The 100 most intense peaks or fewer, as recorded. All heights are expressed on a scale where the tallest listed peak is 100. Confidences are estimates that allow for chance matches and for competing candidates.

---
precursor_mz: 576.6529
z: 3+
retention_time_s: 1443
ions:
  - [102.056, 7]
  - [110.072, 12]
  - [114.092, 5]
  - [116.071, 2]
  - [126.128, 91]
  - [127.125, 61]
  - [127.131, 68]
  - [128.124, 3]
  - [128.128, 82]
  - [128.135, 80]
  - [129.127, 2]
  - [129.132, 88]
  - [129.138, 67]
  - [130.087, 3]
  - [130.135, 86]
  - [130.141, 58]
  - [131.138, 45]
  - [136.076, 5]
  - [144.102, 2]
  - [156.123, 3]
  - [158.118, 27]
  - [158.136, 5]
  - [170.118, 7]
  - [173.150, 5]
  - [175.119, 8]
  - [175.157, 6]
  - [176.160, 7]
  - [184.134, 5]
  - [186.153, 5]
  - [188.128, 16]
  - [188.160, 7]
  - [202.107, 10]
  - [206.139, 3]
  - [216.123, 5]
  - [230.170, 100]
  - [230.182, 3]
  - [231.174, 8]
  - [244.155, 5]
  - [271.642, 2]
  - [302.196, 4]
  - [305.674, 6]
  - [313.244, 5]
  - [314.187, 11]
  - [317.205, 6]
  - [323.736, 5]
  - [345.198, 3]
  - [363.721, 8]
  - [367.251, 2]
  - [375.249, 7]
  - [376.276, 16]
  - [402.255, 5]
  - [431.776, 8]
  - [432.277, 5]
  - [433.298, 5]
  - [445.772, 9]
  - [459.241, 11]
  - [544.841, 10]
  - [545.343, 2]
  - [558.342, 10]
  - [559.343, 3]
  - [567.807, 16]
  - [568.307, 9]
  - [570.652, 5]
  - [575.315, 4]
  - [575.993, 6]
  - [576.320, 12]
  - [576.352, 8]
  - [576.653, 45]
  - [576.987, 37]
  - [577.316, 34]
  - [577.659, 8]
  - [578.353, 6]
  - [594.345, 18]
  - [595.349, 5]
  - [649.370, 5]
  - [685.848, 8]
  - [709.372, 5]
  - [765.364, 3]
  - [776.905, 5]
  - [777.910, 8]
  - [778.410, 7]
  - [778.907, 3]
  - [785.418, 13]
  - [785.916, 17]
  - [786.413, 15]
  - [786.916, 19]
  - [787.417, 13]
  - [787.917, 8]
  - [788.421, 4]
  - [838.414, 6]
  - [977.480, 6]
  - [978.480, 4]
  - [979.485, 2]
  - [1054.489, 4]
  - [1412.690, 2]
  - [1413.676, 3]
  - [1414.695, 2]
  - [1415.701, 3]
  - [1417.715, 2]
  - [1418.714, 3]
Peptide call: (tmt)-SK(tmt)SEEDW(diox)K(tmt)
Conf.: toss-up, 40%
Observed mass: 1726.937 Da
Annotated peaks: tag ion at 230.170; reporter at 126.128; reporter at 129.132; reporter at 130.135; reporter at 128.128; reporter at 128.135; reporter at 127.131; reporter at 129.138; reporter at 127.125; reporter at 130.141; reporter at 131.138; precursor 3+ at 576.653; precursor 3+ isotope at 576.987; precursor 3+ 2nd isotope at 577.316; y2 at 594.345; b6 2+ at 567.807; y1 at 376.276; b4 2+ at 445.772; b6 2+ isotope at 568.307; tag ion isotope at 231.174; imm E at 102.056; y4 at 838.414; b1 at 317.205; y3 at 709.372; y2 isotope at 595.349; precursor-H2O 3+ at 570.652; y6 at 1054.489; reporter at 128.124; reporter at 129.127

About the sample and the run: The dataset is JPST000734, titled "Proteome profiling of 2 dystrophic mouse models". The analysed material came from Mus musculus. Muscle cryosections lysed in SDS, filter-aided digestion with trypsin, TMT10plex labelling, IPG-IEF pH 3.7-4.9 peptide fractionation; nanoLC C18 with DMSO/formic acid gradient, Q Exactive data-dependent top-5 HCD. Conditions of this sample: strain: C57BL/6 background; material: tibialis anterior muscle; health: mixed: healthy and Duchenne muscular dystrophy models; time: 16 weeks of age; multiplexed genotypes: wild type, mdx, mdx52 (3 mice each); fraction: IEF fraction 67. Enzyme: trypsin. The measurements used Q Exactive as the mass spectrometer and HCD for fragmentation.